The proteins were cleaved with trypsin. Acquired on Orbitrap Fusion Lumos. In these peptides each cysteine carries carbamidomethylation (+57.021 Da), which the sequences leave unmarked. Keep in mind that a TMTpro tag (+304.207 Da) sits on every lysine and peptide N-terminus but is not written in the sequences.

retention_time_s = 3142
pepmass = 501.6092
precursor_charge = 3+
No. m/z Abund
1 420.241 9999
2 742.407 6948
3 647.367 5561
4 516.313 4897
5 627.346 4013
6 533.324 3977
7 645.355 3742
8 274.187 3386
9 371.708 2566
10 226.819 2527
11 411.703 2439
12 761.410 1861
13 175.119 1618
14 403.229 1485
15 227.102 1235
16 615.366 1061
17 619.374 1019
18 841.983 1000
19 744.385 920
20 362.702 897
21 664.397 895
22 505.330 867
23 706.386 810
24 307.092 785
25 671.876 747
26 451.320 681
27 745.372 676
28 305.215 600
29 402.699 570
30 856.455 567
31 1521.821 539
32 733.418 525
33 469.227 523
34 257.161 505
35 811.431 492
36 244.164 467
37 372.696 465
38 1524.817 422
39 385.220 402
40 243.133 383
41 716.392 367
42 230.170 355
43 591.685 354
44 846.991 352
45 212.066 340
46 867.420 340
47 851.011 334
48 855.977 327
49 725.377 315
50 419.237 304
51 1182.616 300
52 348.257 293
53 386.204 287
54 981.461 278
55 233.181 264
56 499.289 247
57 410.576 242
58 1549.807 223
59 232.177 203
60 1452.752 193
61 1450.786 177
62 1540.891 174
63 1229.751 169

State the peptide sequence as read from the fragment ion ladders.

Neutral precursor mass: 1501.806 Da, from m/z 501.6092 at charge 3+.

y series (read from the C-terminus; start 19.018, water plus a proton):
y1 175.119: +156.101 = R
y2 274.187: +99.068 = V
y3 403.229: +129.042 = E
y4 516.313: +113.084 = L/I
y5 645.355: +129.042 = E
y6 742.407: +97.052 = P
y7 856.455: +114.048 = N
Delta (MH+ - last y): 646.36 = a gap of unknown composition

b series, reading in from the N-terminus, initial value a proton (1.007):
b1 420.241: +419.234 = D with the terminal +304.21
b2 533.324: +113.083 = L/I
b3 647.367: +114.043 = N
b4 761.410: +114.043 = N

This spectrum was matched to DINNPEIEVR, which has a computed mass of 1501.806 Da. Telling L from I takes more than these masses.

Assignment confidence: confident, 99%
Annotated peaks: y1+ = 175.119, int. PE = 227.102, int. EI = 243.133, y2-NH3+ = 257.161, y2+ = 274.187, whole tag = 305.215, y6-H2O++ = 362.702, y6++ = 371.708, y3-H2O+ = 385.220, y3-NH3+ = 386.204, y3+ = 403.229, b1+ = 420.241, int. PEIE = 469.227, y4-NH3+ = 499.289, a2+ = 505.330, y4+ = 516.313, b2+ = 533.324, a3+ = 619.374, y5-H2O+ = 627.346, y5+ = 645.355, b3+ = 647.367, y6-NH3+ = 725.377, a4+ = 733.418, y6+ = 742.407, b4-NH3+ = 744.385, b4+ = 761.410, y7+ = 856.455